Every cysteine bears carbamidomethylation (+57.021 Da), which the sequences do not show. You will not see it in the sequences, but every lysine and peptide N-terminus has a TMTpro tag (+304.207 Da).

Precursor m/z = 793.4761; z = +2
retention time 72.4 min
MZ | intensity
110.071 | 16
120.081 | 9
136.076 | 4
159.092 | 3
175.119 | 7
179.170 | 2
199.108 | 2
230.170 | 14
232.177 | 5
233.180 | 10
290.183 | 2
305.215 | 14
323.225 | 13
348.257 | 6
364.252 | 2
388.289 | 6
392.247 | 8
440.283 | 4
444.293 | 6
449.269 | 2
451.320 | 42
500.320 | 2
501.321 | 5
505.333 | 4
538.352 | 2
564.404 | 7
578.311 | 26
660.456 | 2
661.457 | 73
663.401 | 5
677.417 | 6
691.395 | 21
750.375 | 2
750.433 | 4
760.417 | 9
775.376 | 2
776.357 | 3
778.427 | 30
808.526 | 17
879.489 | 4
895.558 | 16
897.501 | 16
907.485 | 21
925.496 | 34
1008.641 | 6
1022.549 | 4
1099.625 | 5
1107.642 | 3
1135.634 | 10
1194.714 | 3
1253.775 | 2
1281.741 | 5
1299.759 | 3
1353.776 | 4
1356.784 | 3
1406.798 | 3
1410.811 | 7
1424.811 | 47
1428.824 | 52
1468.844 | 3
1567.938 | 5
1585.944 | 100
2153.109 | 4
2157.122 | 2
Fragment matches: imm(F) = 120.081, cleaved tag = 305.215, a1 = 364.252, b1 = 392.247, b2 = 449.269, y1 = 451.320, y2 = 564.404, b3 = 578.311, y3 = 661.457, a4 = 663.401, b4 = 691.395, a5 = 750.433, b5-H2O = 760.417, b5 = 778.427, y4 = 808.526, y5 = 895.558, a6 = 897.501, b6-H2O = 907.485, b6 = 925.496, y6 = 1008.641, b7 = 1022.549, a8 = 1107.642, b8 = 1135.634, y8 = 1194.714, parent = 1585.944
Match: SGEISFPIK, probability 99%
Mods: only the fixed ones; Precursor error: +0.3 ppm; Bond coverage: 8 of 8; Source protein: Myocardin related transcription factor B (Mrtfb, A0A8I6GJE3); Residues: 945-953; Organism: Rattus norvegicus; Order taken from the database: none

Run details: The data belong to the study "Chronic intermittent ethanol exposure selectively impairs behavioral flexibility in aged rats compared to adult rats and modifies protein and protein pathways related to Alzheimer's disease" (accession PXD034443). The sample was taken from Rattus norvegicus. Recorded for this sample: material: hippocampus; time: aged (70 weeks old at start); tmt mix: ethanol gavage and water gavage rats; fraction: 8. Enzyme: trypsin. The experiment used Q Exactive HF as its mass spectrometer.